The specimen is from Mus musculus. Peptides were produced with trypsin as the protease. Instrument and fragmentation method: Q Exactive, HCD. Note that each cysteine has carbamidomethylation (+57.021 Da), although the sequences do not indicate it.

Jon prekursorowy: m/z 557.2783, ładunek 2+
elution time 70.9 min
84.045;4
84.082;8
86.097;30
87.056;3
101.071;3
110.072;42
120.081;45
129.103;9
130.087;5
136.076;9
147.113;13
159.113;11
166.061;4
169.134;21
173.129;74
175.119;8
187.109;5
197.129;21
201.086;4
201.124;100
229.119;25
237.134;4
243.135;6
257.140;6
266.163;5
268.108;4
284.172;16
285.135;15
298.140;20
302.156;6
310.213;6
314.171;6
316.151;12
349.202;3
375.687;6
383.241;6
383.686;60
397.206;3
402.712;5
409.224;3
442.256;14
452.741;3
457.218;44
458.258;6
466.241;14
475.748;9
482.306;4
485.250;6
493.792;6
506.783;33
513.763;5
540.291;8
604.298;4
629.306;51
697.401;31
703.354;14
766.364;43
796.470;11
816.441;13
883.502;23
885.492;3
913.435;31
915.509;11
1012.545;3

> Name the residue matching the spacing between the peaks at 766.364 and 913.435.
The observed gap, 147.071, agrees with the residue mass of phenylalanine (F), 147.068.

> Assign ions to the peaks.
201.124 b2, 173.129 a2, 383.686 y5^2, 629.306 y4, 120.081 immonium F, 457.218 y6^2, 766.364 y5, 110.072 immonium H, 913.435 y6, 86.097 immonium L/I, 285.135 int(FH), 466.241 y3, 136.076 immonium Y, 485.250 b4, 257.140 int(FH-28), 513.763 y7^2, 402.712 b6^2, 604.298 int(FHYR), 84.045 immonium Q-17, 101.071 immonium Q

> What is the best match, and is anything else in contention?
SLFHYRQY
Match probability: 99%

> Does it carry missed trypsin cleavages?
1, on the C-terminal side of R6.

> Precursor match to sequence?
Against the calculated m/z of 557.2774, the error is +1.5 ppm.

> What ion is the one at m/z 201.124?
That's b2 at m/z 201.124, in other words the first 2 residues (SL), charge 1+.

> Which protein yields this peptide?
Carbamoyl-phosphate synthase [ammonia], mitochondrial (Cps1, Q8C196), residues 1487 to 1494.